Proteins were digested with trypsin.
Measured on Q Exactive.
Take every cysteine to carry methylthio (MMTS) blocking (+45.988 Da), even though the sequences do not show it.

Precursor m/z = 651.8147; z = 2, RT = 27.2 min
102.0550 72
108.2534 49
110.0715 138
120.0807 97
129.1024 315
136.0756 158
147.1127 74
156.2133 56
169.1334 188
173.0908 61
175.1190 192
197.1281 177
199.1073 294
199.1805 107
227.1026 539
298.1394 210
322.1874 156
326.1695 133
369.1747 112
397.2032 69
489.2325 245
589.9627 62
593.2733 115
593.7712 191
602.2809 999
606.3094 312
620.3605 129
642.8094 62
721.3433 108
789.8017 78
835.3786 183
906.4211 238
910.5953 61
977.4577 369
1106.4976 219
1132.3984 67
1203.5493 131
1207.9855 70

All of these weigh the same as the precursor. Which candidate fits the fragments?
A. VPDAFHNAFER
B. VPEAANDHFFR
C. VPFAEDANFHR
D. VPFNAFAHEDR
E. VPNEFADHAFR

The answer is B. Count of matched b and y ions: 5 for A, 14 for B, 5 for C, 5 for D and 6 for E.

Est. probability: 0.99
Fragment assignments: 175.1190 y1, 322.1874 y2, 606.3094 y4, 721.3433 y5, 835.3786 y6, 906.4211 y7, 977.4577 y8, 489.2325 y8^2, 1106.4976 y9, 1203.5493 y10, 602.2809 y10^2, 197.1281 b2, 326.1695 b3, 397.2032 b4, 593.2733 y10-H2O^2, 593.7712 y10-NH3^2, 169.1334 a2, 642.8094 p-H2O^2, 199.1073 internal PE-CO, 227.1026 internal PE, 298.1394 internal PEA, 369.1747 internal PEAA, 102.0550 imm E, 110.0715 imm H, 120.0807 imm F